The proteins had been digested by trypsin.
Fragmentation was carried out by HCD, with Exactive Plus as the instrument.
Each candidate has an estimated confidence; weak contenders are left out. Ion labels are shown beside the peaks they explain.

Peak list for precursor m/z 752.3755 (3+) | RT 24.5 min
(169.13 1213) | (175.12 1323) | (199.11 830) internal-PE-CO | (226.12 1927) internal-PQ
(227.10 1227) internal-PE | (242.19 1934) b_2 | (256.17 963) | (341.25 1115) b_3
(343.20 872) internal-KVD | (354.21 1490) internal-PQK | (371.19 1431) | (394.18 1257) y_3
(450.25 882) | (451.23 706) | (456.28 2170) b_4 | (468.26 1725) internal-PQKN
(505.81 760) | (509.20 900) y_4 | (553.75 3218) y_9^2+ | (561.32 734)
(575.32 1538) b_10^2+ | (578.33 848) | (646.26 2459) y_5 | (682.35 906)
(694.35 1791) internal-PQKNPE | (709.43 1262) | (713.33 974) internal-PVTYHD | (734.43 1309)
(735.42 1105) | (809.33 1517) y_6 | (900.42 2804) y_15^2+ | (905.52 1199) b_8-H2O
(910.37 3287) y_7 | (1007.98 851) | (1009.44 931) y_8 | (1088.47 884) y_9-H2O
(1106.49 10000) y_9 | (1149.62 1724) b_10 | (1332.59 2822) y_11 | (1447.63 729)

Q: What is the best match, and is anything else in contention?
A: IKVDPQKNPEPVTYHDSC[+57.0215]K
Estimated confidence: 0.99
Not ruled out: none